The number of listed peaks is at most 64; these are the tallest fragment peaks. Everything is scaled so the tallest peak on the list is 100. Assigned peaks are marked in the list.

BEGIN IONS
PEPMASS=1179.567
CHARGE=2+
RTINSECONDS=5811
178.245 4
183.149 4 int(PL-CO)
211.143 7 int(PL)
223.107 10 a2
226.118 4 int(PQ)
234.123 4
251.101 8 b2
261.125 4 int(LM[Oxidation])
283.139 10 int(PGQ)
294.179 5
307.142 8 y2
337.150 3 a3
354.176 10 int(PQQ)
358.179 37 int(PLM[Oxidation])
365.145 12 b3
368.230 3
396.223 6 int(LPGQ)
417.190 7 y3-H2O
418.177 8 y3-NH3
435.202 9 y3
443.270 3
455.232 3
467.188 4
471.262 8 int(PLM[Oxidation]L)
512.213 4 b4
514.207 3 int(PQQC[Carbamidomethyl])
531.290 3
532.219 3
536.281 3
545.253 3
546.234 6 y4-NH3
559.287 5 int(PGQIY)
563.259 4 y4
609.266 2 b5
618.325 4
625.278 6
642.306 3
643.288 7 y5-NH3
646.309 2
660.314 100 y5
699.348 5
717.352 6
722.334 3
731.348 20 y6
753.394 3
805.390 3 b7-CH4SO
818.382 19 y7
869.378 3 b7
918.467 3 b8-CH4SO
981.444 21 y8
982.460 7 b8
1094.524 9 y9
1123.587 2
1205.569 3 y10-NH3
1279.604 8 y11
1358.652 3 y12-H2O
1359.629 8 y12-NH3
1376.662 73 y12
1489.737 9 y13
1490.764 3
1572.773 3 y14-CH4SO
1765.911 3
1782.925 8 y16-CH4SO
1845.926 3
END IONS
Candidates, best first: {"SYNFPLM[Oxidation]LPGQIYSAPQQC[Carbamidomethyl]K": "99%"}
Formula: C106H160N26O31S2; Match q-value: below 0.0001; Neutral mass: 2357.119 Da; Stretches of unproven order: S1-Y2, L6-M7, G10-Q11, C19-K20

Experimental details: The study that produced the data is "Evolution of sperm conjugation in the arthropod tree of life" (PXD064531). Experimental condition: organism: Cuerna striata; material: spermatostyles (pooled from several males); extract: SDS-PAGE gel slice, in-gel tryptic digest; fraction: gel slice 2. Digestion enzyme: trypsin. Acquisition instrument: Orbitrap Fusion Lumos.